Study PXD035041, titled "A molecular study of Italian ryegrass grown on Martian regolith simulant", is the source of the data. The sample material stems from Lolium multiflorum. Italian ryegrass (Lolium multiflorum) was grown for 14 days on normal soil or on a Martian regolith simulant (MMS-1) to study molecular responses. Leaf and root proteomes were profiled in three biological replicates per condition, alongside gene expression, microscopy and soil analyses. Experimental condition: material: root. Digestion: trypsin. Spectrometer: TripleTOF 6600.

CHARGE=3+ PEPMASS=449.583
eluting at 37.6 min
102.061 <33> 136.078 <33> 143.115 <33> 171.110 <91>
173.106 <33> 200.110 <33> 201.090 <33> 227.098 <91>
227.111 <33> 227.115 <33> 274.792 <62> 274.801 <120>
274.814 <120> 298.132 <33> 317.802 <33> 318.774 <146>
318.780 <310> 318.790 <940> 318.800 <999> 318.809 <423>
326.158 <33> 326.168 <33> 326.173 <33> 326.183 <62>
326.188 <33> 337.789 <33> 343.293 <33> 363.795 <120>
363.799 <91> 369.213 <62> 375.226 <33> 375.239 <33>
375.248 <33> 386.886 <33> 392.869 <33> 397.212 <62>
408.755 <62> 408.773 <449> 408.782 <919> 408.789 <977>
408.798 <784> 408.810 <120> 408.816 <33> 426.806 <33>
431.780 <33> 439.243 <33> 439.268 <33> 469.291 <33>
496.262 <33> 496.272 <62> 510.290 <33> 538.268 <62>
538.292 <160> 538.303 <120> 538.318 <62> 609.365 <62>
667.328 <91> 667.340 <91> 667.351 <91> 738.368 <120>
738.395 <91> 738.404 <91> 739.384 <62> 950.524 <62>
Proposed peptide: VAPEVIAEYTVR
Est. probability: 0.90
Other contenders: none found
PTMs: none; Calculated monoisotopic mass: 1345.7242 Da; Bond coverage: 7 of 11; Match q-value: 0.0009
Assignments: 375.239 is y3 +TVR | 538.303 is y4 +Y | 667.340 is y5 +E | 738.368 is y6 +A | 950.524 is y8 +VI | 171.110 is b2 +VA | 397.212 is b4 +PE | 496.272 is b5 +V | 609.365 is b6 +I | 143.115 is a2 | 369.213 is a4 | 136.078 is immonium Y